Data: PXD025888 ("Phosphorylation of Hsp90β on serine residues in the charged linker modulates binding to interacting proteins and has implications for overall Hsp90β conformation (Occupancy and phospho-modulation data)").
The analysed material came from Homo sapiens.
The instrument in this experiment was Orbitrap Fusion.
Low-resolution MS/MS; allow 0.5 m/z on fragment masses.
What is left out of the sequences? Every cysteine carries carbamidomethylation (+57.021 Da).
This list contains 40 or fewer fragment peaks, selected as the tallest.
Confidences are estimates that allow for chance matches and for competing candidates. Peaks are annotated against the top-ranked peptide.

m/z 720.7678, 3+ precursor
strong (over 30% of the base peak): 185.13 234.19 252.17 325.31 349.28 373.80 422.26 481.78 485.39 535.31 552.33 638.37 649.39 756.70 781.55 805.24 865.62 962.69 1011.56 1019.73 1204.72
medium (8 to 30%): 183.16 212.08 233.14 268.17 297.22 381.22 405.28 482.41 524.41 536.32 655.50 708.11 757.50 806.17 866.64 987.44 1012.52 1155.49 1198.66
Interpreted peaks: 252.17 (y2 +PK[Label:13C(6)15N(2)]) | 485.39 (y4 +PK[Label:13C(6)15N(2)]) | 655.50 (y6 +GL) | 865.62 (y8 +PL) | 962.69 (y9 +P) | 1019.73 (y10 +G) | 1204.72 (y13 +GGA) | 708.11 (y15(2+) +PI) | 756.70 (y16(2+) +P) | 805.24 (y17(2+) +P) | 212.08 (b3 +GPG) | 325.31 (b4 +L) | 552.33 (b6 +NL) | 649.39 (b7 +P) | 1198.66 (b14) | 234.19 (y2-H2O) | 297.22 (a4) | 524.41 (a6) | 422.26 (b5-NH3 or b9(2+)) | 535.31 (b6-NH3 or b12(2+)) | 866.64 (y8+i)
Proposed peptide: GPGLNLPPPIGGAGPPLGLPK[Label:13C(6)15N(2)]PK[Label:13C(6)15N(2)]
Assignment confidence: firm
Mods: a heavy SILAC label on K21 and a heavy SILAC label on K23
Chemical formula: C89[13C]12H166N22[15N]4O25
Calculated monoisotopic mass: 2159.2801 Da
Precursor error: +0.7 ppm
Cleavages seen: 12 of 22
Protein: Proline-rich protein PRCC (PRCC, Q92733)
Organism: Homo sapiens